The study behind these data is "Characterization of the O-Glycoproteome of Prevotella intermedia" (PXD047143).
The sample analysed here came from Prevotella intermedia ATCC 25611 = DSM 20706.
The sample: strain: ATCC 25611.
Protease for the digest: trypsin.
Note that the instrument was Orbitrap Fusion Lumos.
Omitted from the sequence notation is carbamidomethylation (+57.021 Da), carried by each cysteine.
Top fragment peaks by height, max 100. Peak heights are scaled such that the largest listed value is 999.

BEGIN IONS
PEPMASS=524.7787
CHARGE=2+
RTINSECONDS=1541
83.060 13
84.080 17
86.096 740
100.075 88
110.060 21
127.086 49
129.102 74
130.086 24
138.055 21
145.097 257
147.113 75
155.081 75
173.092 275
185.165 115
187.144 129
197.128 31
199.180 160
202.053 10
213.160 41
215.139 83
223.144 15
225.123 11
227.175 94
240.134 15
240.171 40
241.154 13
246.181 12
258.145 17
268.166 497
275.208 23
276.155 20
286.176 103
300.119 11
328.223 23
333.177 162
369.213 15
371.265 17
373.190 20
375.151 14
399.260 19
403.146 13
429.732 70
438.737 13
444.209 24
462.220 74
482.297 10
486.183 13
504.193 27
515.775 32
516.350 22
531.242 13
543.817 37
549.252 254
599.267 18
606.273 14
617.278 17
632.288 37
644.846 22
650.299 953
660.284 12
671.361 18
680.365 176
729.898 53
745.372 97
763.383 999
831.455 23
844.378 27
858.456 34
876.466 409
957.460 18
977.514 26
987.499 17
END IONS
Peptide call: ATILTSEGEK (0.99)
Modified residues: none | Intensity explained: 85% | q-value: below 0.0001 | Observed mass: 1047.543 Da | Order not fixed by the main ion series: none
Assigned peaks: 147.113 y1, 276.155 y2, 333.177 y3, 462.220 y4, 549.252 y5, 650.299 y6, 763.383 y7, 876.466 y8, 438.737 y8++, 977.514 y9, 173.092 b2, 286.176 b3, 399.260 b4, 129.102 y1-H2O, 130.086 y1-NH3, 258.145 y2-H2O, 444.209 y4-H2O, 531.242 y5-H2O, 632.288 y6-H2O, 745.372 y7-H2O, 373.190 y7-H2O++, 858.456 y8-H2O, 429.732 y8-H2O++, 155.081 b2-H2O, 268.166 b3-H2O, 482.297 b5-H2O, 145.097 a2, 371.265 a4, 515.775 parent-H2O++, 187.144 internal TI-CO, 197.128 internal TI-H2O, 199.180 internal IL-CO, 215.139 internal TI, 227.175 internal IL, 328.223 internal TIL, 375.151 internal TSEG, 403.146 internal SEGE, 84.080 imm K-NH3, 86.096 imm L/I